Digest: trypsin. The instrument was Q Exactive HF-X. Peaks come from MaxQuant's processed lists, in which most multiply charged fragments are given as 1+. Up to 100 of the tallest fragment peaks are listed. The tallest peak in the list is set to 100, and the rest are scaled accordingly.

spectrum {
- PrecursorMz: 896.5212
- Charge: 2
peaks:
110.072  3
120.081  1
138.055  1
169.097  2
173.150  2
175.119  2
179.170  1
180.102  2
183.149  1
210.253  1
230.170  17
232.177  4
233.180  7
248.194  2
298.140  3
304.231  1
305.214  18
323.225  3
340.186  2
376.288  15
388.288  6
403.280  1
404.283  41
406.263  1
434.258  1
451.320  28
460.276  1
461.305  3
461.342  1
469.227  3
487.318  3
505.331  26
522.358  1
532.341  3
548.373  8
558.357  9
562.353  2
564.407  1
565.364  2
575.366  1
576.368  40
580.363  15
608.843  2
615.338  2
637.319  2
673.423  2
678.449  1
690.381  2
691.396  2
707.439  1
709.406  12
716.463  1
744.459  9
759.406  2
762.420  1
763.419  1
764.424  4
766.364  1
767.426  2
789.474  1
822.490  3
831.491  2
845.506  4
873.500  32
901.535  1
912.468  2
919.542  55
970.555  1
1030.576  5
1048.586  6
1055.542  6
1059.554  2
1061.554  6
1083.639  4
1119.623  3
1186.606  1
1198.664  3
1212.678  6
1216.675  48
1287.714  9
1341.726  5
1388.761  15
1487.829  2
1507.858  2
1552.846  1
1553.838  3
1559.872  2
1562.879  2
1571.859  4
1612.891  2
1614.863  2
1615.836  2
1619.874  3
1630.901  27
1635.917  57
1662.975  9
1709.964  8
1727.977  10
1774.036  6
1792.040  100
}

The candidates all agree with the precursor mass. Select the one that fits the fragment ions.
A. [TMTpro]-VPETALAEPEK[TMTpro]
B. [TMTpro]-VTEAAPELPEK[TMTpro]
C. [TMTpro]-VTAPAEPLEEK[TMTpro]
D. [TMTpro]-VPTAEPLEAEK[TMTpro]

Answer: C
The b and y ions that match come to 6 for A, 11 for B, 22 for C and 8 for D.

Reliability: 0.99
Annotated peaks: p at 1792.040, y5 at 919.542, y8 at 1216.675, b1 at 404.283, b3 at 576.368, b6 at 873.500, y1 at 451.320, b2 at 505.331, cleaved tag at 305.214, y10 at 1388.761, y2 at 580.363, a1 at 376.288, y3 at 709.406, b3-H2O at 558.357, y9 at 1287.714, b5 at 744.459, a3 at 548.373, y6 at 1048.586, b9 at 1212.678, b10 at 1341.726, y6-H2O at 1030.576, b8 at 1083.639, a6 at 845.506, y8-H2O at 1198.664, PAE internal at 298.140, EPLE internal at 469.227, y4 at 822.490, y7 at 1119.623, b2-H2O at 487.318, EPL internal at 340.186, y3-H2O at 691.396, PAEPLE internal at 637.319, AP internal at 169.097, b4 at 673.423, y8++ at 608.843, y2-H2O at 562.353, y5-H2O at 901.535, y5++ at 460.276, a5 at 716.463, b7 at 970.555